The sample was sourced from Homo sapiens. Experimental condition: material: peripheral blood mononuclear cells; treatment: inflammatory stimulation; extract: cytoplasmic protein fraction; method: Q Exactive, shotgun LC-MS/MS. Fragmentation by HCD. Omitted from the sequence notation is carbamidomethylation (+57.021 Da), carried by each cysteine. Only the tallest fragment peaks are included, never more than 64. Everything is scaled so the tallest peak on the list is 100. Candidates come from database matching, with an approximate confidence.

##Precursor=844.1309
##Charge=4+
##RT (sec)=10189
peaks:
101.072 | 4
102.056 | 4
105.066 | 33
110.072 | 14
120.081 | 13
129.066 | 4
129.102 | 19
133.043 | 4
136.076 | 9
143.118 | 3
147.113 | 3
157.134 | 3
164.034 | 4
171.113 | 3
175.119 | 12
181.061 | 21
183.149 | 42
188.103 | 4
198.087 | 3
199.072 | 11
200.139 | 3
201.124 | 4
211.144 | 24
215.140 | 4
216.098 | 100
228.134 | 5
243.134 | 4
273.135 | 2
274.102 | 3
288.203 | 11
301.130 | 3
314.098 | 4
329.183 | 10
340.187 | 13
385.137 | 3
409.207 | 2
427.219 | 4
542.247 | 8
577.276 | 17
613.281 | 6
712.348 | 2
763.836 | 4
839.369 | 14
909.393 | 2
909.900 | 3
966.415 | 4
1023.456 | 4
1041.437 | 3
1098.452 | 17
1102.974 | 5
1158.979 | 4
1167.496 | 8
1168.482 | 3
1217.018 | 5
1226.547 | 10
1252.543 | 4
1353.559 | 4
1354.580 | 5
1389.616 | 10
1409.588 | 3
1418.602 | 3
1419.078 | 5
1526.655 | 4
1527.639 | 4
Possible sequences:
#1 SQLPLESDAVECLNYQHYKGSDFDCELR (confident, 99%)
Formula: C144H217N39O51S2
Source protein: Heterogeneous nuclear ribonucleoprotein K (HNRNPK, P61978)
Protein's organism: Homo sapiens
Observed mass: 3372.494 Da
Residues whose order the peaks leave open: S1-Q2, P4-E6, S7-D8, C12-L13, Y15-Q16, S21-D22, F23-D24, C25-E26
Matched peaks: y1 (175.119), y2 (288.203), y4 (577.276), y6 (839.369), y8 (1041.437), y9 (1098.452), y10 (1226.547), y11 (1389.616), y12 (1526.655), y12++ (763.836), y14++ (909.393), y15++ (966.415), y17++ (1102.974), y18++ (1167.496), y19++ (1217.018), y20++ (1252.543), y22++ (1353.559), b2 (216.098), b3 (329.183), y18-NH3++ (1158.979), y23-NH3++ (1409.588), b2-H2O (198.087), b2-NH3 (199.072), b4-NH3 (409.207), a2 (188.103), internal AV-CO (143.118), internal AV (171.113), internal LP-CO (183.149), internal LN-CO (200.139), internal LP (211.144), internal LE-CO (215.140), internal LN (228.134), internal LE (243.134), internal HY-CO (273.135), internal SDA (274.102), internal HY (301.130), internal PLE (340.187), internal PLES (427.219), internal PLESD (542.247), internal PLESDA (613.281), Imm-Q (101.072), Imm-E (102.056), Imm-H (110.072), Imm-F (120.081), Imm-C(cam) (133.043), Imm-Y (136.076), y14++ isotope (909.900)